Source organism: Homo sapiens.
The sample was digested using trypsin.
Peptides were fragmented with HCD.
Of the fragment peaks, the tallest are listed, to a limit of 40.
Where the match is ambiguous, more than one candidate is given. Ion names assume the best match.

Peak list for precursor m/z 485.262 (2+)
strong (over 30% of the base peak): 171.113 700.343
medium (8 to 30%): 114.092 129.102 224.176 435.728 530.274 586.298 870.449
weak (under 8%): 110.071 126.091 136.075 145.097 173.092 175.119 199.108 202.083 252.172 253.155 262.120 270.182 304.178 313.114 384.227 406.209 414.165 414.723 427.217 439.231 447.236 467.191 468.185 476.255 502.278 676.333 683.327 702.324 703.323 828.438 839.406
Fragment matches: 175.119 is y1 +R, 439.231 is y3 +YT, 586.298 is y4 +F, 700.343 is y5 +N, 828.438 is y6 +K, 414.723 is y6^2, 270.182 is b2 +[+42.0106]-VK, 384.227 is b3 +N, 406.209 is y6-NH3^2, 252.172 is b2-H2O, 253.155 is b2-NH3, 114.092 is a1, 476.255 is parent-H2O^2, 262.120 is int. NF, 136.075 is imm Y
Candidate peptides:
#1 [+42.0106]-VKNFYTR	very high
Modifications: acetylation on the N-terminus
Calculated mass: 968.5080 Da
Backbone bonds with an ion: 5 of 6
Residues whose order the peaks leave open: Y5-T6